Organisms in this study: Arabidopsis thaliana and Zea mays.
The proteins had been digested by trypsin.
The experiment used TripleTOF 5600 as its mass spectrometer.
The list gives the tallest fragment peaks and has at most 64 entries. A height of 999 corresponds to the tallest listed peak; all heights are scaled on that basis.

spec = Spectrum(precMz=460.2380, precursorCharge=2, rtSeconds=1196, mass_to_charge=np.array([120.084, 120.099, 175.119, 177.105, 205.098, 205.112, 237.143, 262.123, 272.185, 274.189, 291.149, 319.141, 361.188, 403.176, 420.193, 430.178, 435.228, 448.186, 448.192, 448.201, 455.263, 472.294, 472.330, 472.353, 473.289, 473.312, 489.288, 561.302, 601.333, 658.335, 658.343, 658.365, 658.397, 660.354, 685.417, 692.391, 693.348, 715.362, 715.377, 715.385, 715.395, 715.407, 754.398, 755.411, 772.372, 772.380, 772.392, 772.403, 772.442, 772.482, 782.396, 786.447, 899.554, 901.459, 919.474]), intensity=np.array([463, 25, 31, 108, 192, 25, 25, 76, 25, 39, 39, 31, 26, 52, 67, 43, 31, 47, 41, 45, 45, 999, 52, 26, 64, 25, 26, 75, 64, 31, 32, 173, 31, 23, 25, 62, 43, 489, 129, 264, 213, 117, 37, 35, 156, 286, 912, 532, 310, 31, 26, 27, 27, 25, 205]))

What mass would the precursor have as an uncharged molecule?
The m/z less the proton mass (1.00728), all multiplied by 2, is 918.461 Da.

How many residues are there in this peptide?
The peptide is 9 residues long.

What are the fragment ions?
[(472.294, "y4"), (772.392, "y8"), (120.084, "a1"), (919.474, "prec"), (205.098, "b2"), (715.377, "y7"), (177.105, "a2"), (262.123, "b3"), (420.193, "a5"), (473.289, "y4+i"), (601.333, "y5"), (448.186, "b5"), (455.263, "y4-NH3"), (430.178, "b5-H2O"), (274.189, "y2"), (291.149, "a4"), (754.398, "y8-H2O"), (755.411, "y8-H2O+i"), (175.119, "y1"), (319.141, "b4")]

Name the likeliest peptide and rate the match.
FGGGEPTVR, firm